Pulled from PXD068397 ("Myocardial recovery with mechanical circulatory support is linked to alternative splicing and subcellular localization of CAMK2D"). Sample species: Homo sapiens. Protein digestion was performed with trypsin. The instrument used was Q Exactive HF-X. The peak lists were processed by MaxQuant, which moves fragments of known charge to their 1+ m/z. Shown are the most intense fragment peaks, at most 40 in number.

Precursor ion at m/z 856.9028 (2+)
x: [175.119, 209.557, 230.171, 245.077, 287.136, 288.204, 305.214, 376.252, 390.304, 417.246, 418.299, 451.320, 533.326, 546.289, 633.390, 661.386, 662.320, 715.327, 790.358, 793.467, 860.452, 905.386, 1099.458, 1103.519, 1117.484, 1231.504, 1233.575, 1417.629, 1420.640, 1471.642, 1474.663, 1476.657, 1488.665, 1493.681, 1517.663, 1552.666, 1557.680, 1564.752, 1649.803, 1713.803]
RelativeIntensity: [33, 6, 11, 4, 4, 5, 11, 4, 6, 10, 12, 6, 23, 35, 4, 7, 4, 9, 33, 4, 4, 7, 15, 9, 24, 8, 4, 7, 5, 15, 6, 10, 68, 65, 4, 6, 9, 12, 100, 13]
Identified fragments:
m/z 175.119: y1
m/z 417.246: y3
m/z 546.289: y4
m/z 790.358: y6
m/z 905.386: y7
m/z 418.299: b1
m/z 533.326: b2
m/z 661.386: b3
m/z 287.136: y2-NH3
m/z 1231.504: y10-CH4SO
m/z 1103.519: b7-CH4SO
m/z 390.304: a1
m/z 633.390: a3
m/z 305.214: tag ion
Peptide call: (+304.21)-LDQM(+15.99)DEDELER - secure
Molecular formula: C63[13C]7H114N16[15N]2O29S; Calculated monoisotopic mass: 1711.7895 Da; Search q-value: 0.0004; Taxon: Homo sapiens